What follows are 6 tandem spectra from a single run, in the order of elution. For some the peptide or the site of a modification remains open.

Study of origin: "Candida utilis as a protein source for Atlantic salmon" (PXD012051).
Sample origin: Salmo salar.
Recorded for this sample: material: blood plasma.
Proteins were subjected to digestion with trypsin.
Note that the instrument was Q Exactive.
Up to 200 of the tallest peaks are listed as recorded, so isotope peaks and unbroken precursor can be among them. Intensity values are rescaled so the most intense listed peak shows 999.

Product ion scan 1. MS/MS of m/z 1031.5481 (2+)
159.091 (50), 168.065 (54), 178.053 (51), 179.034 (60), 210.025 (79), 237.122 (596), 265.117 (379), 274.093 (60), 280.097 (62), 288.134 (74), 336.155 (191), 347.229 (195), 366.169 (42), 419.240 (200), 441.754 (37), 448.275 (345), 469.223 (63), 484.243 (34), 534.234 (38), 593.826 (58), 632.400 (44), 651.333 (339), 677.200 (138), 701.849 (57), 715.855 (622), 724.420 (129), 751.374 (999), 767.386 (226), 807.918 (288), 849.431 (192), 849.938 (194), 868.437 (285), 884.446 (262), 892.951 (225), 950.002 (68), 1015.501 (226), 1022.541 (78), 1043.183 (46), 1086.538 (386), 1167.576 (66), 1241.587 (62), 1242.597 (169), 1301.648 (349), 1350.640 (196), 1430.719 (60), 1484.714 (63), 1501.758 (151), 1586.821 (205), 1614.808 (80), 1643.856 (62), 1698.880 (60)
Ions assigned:
ion	m/z
y3	347.229
y4	448.275
y6	632.400
y15	1643.856
y17++	950.002
b3	419.240
b10++	593.826
b11	1301.648
b11++	651.333
b12	1430.719
b12++	715.855
b13	1501.758
b13++	751.374
b14	1614.808
b14++	807.918
b13-NH3	1484.714
b15-H2O++	849.431
b16-H2O++	892.951
a14	1586.821
precursor-H2O++	1022.541
int TY-CO	237.122
int TY	265.117
b15-H2O++ isotope	849.938
Suggested sequence: YVRPHVGTYLDEAITSIK [85%]

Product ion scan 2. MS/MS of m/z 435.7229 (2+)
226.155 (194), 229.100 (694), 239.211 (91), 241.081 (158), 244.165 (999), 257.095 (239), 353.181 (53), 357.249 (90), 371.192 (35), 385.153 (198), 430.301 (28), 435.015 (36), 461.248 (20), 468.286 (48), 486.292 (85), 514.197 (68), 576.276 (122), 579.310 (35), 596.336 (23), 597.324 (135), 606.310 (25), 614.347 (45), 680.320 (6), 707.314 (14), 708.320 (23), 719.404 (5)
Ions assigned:
ion	m/z
y2	244.165
y3	357.249
y4	486.292
y5	614.347
b2	257.095
b3	385.153
b4	514.197
y2-H2O	226.155
y4-H2O	468.286
y5-H2O	596.336
y5-NH3	597.324
a2	229.100
int LQE-H2O	353.181
int LQE	371.192
Suggested sequence: C(pyrocam)LQEIPK [75%]

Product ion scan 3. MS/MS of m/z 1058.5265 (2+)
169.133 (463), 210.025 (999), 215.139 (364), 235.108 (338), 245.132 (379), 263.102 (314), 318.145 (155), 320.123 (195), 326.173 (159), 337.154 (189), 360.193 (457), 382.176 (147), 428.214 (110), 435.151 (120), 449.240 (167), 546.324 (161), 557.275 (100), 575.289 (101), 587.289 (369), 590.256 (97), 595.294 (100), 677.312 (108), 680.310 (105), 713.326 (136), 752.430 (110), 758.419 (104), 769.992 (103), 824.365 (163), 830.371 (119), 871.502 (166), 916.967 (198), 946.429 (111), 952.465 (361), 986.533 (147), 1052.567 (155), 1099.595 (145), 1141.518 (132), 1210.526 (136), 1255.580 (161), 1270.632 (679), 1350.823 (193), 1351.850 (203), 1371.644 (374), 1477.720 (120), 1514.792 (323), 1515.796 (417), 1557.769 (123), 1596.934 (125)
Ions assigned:
ion	m/z
y7	946.429
y9++	587.289
y10	1270.632
y11	1371.644
b13	1557.769
y11-H2O++	677.312
b3-H2O	326.173
a2	215.139
Suggested sequence: ELTITWTPVQPQYYYGR at M+1 [40%]

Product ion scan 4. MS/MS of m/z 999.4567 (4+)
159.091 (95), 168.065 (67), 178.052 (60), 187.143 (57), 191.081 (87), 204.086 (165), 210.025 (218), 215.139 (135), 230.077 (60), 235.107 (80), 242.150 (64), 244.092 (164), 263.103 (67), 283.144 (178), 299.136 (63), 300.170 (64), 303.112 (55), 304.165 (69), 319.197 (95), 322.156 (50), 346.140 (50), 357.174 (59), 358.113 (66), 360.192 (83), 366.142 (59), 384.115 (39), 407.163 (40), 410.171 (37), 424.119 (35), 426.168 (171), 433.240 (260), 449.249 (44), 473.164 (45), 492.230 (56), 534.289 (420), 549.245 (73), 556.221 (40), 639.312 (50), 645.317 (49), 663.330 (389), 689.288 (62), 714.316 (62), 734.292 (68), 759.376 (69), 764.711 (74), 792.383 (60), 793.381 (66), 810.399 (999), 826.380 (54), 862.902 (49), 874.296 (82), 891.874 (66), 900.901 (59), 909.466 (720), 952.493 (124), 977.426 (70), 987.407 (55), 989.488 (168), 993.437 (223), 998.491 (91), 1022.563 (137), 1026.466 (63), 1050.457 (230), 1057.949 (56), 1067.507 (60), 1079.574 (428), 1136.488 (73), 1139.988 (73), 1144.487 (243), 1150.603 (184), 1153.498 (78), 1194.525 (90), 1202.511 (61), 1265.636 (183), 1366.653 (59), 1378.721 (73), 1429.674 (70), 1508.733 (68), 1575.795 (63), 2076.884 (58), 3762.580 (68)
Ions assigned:
ion	m/z
y3	319.197
y4	433.240
y5	534.289
y6	663.330
y7	810.399
b2	300.170
b19++	993.437
b20++	1050.457
y6-H2O	645.317
y7-H2O	792.383
int AGL	242.150
int GAD	244.092
int GVF	304.165
int DAGL	357.174
int FYD	426.168
Imm-W	159.091
y7-H2O isotope	793.381
Suggested sequence: IWDTIEKHDTGC(cam)TAGGGADNM(ox)GVFYDAGLLFETNTAK at M+3 [40%] or IWDTIEKHDTGC(cam)TAGGGADN(deam)M(ox)GVFYDAGLLFETNTAK at M+2 [20%]

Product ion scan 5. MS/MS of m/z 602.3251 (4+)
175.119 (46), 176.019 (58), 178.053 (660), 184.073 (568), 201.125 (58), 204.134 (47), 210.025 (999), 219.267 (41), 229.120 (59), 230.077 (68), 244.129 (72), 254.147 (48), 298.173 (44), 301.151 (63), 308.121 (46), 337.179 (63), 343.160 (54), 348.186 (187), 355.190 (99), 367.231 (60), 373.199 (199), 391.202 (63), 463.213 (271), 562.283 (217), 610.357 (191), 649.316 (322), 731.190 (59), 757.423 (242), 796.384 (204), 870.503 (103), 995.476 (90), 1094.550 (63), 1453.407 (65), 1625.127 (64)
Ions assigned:
ion	m/z
y2	204.134
y4	348.186
y5	463.213
y6	562.283
y7	649.316
y8	796.384
y10	995.476
y11	1094.550
b2	244.129
b6	610.357
b7	757.423
b8	870.503
int PVG	254.147
int LDN	343.160
int PVGL	367.231
Suggested sequence: KDPVGLFLLDNVVAQFSVDGSGK at M+1 [98%]

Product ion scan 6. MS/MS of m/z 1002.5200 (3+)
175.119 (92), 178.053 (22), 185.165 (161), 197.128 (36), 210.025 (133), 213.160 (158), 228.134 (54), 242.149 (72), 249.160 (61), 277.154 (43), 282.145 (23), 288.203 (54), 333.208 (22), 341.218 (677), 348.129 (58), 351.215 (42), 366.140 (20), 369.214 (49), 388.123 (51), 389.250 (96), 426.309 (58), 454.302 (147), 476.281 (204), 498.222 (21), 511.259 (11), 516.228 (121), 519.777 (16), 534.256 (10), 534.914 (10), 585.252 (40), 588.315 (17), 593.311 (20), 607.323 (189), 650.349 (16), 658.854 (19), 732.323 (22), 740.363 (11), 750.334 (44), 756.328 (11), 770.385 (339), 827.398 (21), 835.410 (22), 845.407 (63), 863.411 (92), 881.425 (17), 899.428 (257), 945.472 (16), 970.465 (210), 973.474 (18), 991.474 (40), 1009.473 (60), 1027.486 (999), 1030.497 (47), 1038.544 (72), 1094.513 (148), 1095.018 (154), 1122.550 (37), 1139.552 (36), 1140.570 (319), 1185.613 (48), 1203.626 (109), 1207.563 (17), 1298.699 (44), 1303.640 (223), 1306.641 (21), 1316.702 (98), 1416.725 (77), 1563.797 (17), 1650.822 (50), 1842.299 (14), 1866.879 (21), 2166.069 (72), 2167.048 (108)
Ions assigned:
ion	m/z
y10	1203.626
y25++	1416.725
b13	1316.702
b13++	658.854
y10-H2O	1185.613
y10-H2O++	593.311
y11-NH3++	650.349
b13-H2O	1298.699
b24-H2O++	1303.640
Suggested sequence: GDNKALGVGYLVEEDKLYLMTSINFSK at M+1 [25%] or QLQEYSELLESADSSKPRDALLDKLR at M+1 [25%]